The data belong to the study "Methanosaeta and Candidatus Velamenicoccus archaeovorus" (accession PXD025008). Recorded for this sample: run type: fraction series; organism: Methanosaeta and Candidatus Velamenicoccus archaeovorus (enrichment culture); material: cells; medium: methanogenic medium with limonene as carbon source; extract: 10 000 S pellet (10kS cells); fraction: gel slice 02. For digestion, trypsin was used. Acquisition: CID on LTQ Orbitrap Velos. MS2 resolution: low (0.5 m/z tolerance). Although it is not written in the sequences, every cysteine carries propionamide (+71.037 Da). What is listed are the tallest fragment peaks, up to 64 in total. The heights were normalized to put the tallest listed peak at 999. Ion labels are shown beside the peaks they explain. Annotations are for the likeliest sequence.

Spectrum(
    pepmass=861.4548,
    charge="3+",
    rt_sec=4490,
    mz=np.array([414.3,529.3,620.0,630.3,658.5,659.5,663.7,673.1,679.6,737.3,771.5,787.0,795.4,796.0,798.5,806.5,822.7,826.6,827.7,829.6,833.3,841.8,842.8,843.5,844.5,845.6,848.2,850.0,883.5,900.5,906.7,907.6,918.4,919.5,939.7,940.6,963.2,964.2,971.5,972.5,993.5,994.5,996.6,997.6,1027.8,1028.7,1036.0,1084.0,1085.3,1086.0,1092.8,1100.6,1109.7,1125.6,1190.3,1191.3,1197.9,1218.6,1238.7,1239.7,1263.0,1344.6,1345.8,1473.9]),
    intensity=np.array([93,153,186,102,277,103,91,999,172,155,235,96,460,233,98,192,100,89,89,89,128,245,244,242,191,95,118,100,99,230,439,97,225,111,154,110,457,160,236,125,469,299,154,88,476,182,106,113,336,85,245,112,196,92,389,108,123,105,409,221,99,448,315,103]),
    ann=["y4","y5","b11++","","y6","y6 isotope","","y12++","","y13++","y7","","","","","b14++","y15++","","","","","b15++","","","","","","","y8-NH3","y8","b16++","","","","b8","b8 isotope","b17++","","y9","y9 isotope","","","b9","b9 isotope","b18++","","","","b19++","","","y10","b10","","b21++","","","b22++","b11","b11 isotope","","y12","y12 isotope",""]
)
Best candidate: IHLLGEYIGLEPFEAEIEDPIGK [firm]
PTMs: none
Elemental formula: C120H184N26O37
Calculated monoisotopic mass: 2581.3316 Da
Precursor mass error: +4.3 ppm
Explained intensity: 60%
Observed mass: 2581.343 Da
Order taken from the database: I1-I8, P12-F13, P20-I21